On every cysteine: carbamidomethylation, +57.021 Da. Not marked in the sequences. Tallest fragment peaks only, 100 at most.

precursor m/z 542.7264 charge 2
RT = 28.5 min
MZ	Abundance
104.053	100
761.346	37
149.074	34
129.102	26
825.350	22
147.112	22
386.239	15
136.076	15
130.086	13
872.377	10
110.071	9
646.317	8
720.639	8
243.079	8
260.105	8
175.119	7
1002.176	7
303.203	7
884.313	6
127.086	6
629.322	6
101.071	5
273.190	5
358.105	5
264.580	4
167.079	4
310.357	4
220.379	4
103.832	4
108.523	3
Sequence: MQDM(ox)EMGVK (0.45) or MQDMEM(ox)GVK (0.45)
The fragments leave the site open.
Protein match: Tetratricopeptide repeat protein (HMPREF9195_01598, A0AA87NR04)
Position in protein: 31-39
Marked peaks under the best match:
m/z 101.071: immonium Q
m/z 104.053: immonium M
m/z 129.102: y1-H2O
m/z 130.086: y1-NH3
m/z 147.112: y1
m/z 243.079: b2-NH3
m/z 260.105: b2
m/z 303.203: y3
m/z 358.105: b3-NH3
m/z 761.346: y7-CH4SO
m/z 825.350: y7

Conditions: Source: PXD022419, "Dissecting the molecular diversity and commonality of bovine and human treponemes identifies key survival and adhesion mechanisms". Sample conditions: material: cell pellet. Cleaved with trypsin. Run on Q Exactive.